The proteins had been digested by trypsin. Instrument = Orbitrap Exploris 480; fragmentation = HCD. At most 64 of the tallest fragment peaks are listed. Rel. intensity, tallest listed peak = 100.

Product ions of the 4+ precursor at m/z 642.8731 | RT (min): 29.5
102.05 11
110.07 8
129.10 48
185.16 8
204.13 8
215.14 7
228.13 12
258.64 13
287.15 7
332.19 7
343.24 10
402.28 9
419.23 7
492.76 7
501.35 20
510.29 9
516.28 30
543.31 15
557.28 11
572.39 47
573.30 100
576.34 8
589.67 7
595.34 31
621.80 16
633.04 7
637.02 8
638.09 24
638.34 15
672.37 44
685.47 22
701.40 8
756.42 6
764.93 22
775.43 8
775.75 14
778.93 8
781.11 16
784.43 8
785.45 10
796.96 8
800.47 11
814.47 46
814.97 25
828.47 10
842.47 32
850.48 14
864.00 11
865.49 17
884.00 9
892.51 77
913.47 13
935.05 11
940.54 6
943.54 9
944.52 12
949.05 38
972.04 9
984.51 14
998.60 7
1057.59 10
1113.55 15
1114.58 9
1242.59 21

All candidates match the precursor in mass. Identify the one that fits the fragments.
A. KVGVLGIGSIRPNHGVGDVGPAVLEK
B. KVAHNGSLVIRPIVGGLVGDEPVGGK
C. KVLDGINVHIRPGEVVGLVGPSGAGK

(C)

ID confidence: very strong
What each peak is:
y(7): 573.30
b(17)²⁺: 892.51
y(1)-H2O: 129.10
b(15)²⁺: 814.47
y(8): 672.37
b(18)²⁺: 949.05
y(10): 842.47
b(17)³⁺: 595.34
y(6): 516.28
b(14)²⁺: 764.93
y(18)²⁺: 865.49
y(24)³⁺: 781.11
b(15)³⁺: 543.31
y(6)²⁺: 258.64
IN internal: 228.13
b(16)²⁺: 864.00
immonium E: 102.05
y(9): 785.45
y(20)²⁺: 972.04
b(17)-NH3²⁺: 884.00
b(14)³⁺: 510.29
y(17)²⁺: 796.96
b(16)³⁺: 576.34
immonium H: 110.07
y(2): 204.13
y(4): 332.19
y(5): 419.23
y(7)²⁺: 287.15
b(19)²⁺: 998.60
b(18)³⁺: 633.04
b(14)-NH3²⁺: 756.42
b(18)-NH3²⁺: 940.54